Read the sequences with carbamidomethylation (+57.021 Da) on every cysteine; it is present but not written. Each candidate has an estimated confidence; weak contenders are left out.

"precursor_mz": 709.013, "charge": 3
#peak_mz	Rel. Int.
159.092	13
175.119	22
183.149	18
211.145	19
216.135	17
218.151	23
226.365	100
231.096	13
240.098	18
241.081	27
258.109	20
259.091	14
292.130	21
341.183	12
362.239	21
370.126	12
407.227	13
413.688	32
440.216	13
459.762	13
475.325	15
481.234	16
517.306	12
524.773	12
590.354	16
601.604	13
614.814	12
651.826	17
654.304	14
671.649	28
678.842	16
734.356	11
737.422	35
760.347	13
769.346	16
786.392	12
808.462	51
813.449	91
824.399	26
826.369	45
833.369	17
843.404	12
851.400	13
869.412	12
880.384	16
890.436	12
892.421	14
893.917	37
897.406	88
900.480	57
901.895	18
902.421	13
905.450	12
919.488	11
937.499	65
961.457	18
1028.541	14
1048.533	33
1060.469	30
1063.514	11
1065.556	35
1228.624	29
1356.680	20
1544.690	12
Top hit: QT[-18.0106]IDNSQGAYQEAFDISKK, probability 50%; else QTID[-18.0106]NSQGAYQEAFDISKK, probability 35%
Protein: 14-3-3 protein theta (YWHAQ, P27348)
Protein's organism: Homo sapiens
Marked peaks for the first candidate:
y3 +SKK: 362.239
y4 +I: 475.325
y5 +D: 590.354
y6 +F: 737.422
y7 +A: 808.462
y8 +E: 937.499
y9 +Q: 1065.556
y10 +Y: 1228.624
y10^2: 614.814
y12 +GA: 1356.680
y12^2: 678.842
y14^2 +SQ: 786.392
y15^2 +N: 843.404
b4: 440.216
b7 +NSQ: 769.346
b8 +G: 826.369
b9 +A: 897.406
b10 +Y: 1060.469
y8-H2O: 919.488
y9-NH3: 1048.533
y9-NH3^2: 524.773
y13-NH3^2: 734.356
y16-NH3^2: 892.421
b9-NH3: 880.384
a9: 869.412
int. SK: 216.135
int. QE-H2O: 240.098
int. QE: 258.109
int. YQ: 292.130

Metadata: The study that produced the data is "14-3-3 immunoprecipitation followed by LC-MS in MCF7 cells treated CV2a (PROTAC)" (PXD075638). Sample from Homo sapiens. Sample conditions: strain: MCF7; material: cells; extract: pan-14-3-3 immunoprecipitation. enzyme=trypsin. The instrument in this experiment was Orbitrap Exploris 480; ions were fragmented by HCD.